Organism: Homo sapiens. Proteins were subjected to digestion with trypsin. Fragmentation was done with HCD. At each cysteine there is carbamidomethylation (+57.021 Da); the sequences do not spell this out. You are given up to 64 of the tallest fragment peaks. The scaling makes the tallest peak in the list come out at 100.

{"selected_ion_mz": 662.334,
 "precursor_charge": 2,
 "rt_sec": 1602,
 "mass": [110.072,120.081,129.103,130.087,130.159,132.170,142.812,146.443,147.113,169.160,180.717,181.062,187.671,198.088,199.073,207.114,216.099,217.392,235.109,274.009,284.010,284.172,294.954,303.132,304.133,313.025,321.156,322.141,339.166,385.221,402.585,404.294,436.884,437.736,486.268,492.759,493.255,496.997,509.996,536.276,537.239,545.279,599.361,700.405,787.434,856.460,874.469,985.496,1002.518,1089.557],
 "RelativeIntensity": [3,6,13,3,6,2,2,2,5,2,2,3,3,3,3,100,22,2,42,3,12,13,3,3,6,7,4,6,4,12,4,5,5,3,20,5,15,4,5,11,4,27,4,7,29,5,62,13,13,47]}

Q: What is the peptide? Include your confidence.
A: SFSQSSTLTTHK
Est. probability: 0.99

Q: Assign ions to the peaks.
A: 147.113 = y1 | 284.172 = y2 | 385.221 = y3 | 486.268 = y4 | 599.361 = y5 | 700.405 = y6 | 787.434 = y7 | 874.469 = y8 | 437.736 = y8^2+ | 1002.518 = y9 | 1089.557 = y10 | 545.279 = y10^2+ | 235.109 = b2 | 322.141 = b3 | 537.239 = b5 | 129.103 = y1-H2O | 130.087 = y1-NH3 | 856.460 = y8-H2O | 985.496 = y9-NH3 | 492.759 = y9-H2O^2+ | 493.255 = y9-NH3^2+ | 536.276 = y10-H2O^2+ | 304.133 = b3-H2O | 207.114 = a2 | 198.088 = internal SQ-H2O | 216.099 = internal SQ | 303.132 = internal SQS | 110.072 = immonium H | 120.081 = immonium F

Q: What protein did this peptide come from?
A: Zinc finger protein 254 (ZNF254, O75437), residues 498 to 509.

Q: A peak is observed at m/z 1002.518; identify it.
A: You are looking at y9 at m/z 1002.518, which corresponds to the last 9 residues (QSSTLTTHK), charge 1+.

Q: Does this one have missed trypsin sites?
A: No missed sites.